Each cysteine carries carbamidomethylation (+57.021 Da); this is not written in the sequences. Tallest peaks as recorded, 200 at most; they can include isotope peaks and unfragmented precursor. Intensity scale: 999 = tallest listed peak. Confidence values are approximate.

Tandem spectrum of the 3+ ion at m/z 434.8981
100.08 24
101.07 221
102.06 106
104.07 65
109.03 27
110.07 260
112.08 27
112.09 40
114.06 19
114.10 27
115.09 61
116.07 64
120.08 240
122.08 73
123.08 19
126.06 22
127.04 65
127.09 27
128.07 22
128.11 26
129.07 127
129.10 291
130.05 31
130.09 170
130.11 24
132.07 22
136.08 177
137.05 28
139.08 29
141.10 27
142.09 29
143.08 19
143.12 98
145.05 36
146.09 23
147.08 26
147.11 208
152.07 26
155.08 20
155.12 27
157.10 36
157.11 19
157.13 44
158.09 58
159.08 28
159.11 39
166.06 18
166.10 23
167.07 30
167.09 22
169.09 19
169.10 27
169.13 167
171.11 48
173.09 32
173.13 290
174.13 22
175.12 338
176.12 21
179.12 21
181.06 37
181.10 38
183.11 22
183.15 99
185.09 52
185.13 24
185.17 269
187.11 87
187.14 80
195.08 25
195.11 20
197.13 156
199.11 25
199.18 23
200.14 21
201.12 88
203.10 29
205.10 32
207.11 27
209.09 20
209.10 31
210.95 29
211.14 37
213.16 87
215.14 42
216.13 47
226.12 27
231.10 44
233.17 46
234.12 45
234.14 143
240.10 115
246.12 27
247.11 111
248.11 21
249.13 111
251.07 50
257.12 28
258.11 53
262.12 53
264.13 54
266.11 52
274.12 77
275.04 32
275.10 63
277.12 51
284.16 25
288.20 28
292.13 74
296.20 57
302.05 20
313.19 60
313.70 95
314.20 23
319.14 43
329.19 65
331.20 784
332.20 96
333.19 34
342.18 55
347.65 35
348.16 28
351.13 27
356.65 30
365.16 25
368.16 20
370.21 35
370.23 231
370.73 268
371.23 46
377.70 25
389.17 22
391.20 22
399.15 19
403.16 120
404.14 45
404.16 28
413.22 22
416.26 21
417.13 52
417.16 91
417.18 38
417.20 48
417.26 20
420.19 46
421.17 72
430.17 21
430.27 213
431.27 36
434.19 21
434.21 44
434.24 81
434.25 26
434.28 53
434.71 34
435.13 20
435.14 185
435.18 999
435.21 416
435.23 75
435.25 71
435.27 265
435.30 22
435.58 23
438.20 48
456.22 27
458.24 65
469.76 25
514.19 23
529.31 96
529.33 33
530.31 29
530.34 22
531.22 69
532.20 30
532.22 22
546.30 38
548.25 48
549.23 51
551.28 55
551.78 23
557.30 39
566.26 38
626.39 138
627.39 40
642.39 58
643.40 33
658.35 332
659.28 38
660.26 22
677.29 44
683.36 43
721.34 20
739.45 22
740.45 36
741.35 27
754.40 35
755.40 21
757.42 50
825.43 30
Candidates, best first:
1) QYEQQPVVPSK, 99%
Calculated monoisotopic mass: 1301.6616 Da
Mass error: +8.4 ppm
Share of listed intensity explained: 28%
Bond coverage: 9 of 10
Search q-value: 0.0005
Residues the ladder does not order: Q1-Y2
Ion assignments: a1 101.07 | imm E 102.06 | y1-18 129.10 | y1-17 130.09 | y1-18 isotope 130.11 | imm Y 136.08 | y1 147.11 | y3-18^2 157.10 | y3^2 166.10 | y2-18 216.13 | y2 234.14 | a2 264.13 | b2-18 274.12 | b2-17 275.10 | int(VPS) 284.16 | b2 292.13 | int(PVV) 296.20 | y3-18 313.19 | y6^2 313.70 | y6^2 isotope 314.20 | y3 331.20 | y3 isotope 332.20 | b3-18 403.16 | b3-17 404.14 | b3-18 isotope 404.16 | b3 421.17 | y4 430.27 | y4 isotope 431.27 | y5 529.33 | y5 isotope 530.34 | b4-18 531.22 | b4-17 532.20 | b4-18 isotope 532.22 | b4 549.23 | y6 626.39 | y6 isotope 627.39 | b5-18 659.28 | b5-17 660.26 | b5 677.29

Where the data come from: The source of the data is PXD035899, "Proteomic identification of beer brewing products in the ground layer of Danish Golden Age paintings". Palaeoproteomic analysis of the ground layer of canvas paintings from the Danish Golden Age, to identify the protein-based materials used. Samples from ten paintings were digested and measured by LC-MS/MS alongside laboratory blanks, and the data were also processed with a metabolomics workflow. Experimental condition: material: painting ground layer (canvas). The digestion used trypsin. Instrument = Q Exactive HF; fragmentation = HCD.